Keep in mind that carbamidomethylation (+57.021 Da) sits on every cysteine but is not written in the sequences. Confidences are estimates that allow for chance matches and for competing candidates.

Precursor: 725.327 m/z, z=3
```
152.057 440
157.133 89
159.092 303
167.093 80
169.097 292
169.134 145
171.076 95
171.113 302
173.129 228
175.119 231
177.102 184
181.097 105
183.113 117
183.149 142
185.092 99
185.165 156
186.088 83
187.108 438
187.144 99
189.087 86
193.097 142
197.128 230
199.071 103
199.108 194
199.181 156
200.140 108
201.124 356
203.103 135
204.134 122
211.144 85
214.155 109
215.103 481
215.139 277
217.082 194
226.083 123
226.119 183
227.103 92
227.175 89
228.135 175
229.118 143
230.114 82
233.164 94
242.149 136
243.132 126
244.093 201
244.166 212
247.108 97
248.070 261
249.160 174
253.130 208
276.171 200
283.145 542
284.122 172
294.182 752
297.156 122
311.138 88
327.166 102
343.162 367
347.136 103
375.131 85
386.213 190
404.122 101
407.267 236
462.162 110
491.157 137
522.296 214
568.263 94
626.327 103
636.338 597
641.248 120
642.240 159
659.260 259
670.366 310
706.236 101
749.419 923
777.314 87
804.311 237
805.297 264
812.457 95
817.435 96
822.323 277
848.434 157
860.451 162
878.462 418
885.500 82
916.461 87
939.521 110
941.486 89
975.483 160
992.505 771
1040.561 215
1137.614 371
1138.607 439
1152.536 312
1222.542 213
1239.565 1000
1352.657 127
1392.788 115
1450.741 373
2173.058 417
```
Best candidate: VDTDGNGYISCNELNDLFK
Confidence: firm
Mods: only the fixed ones; Elemental formula: C92H140N24O35S; Intensity explained: 42%; Cleavages seen: 12 of 18; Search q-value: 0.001; Observed mass: 2172.959 Da
Assignments:
187.11: a2
204.13: y3++
215.10: b2
276.17: y2-H2O
294.18: y2
343.16: internal LND
404.12: internal CNE
407.27: y3
491.16: internal SCNE
522.30: y4
568.26: y9-NH3++
636.34: y5
641.25: b7-H2O
642.24: b7-NH3
659.26: b7
749.42: y6
804.31: b8-H2O
805.30: b8-NH3
822.32: b8
860.45: y7-H2O
878.46: y7
975.48: y8-NH3
992.51: y8
1152.54: y9
1222.54: y10-NH3
1239.57: y10
1352.66: y11

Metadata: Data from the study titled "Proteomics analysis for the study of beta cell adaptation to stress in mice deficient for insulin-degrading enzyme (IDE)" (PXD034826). The biological material was derived from Mus musculus. The sample: strain: NOD; material: pancreatic islets. The peptides come from proteins digested with trypsin. The measurements were made on timsTOF. The software merged each recognised isotope cluster into one peak at charge 1.